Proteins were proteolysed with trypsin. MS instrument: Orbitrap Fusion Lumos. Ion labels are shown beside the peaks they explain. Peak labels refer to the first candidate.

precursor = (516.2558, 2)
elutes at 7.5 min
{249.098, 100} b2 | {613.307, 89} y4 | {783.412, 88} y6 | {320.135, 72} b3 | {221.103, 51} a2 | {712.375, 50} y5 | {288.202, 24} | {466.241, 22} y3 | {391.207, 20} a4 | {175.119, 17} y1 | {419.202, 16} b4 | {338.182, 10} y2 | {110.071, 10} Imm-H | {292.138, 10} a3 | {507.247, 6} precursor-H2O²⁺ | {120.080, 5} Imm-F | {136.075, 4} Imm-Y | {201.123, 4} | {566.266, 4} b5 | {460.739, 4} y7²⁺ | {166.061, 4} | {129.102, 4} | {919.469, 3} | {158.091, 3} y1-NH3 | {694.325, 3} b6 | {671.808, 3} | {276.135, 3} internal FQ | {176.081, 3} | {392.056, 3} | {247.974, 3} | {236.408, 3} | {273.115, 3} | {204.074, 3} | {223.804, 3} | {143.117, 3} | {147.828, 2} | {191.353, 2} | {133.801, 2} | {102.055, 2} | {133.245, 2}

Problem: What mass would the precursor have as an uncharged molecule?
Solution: 1030.497 Da, i.e. (m/z − 1.00728) × 2.

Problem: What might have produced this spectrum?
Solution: (pyro)-QHAVFQYR
Reliability: 0.99
Alternatives: none in contention

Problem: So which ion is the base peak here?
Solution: Ion b2 is the peak at m/z 249.098: the first 2 residues (QH), charge 1+.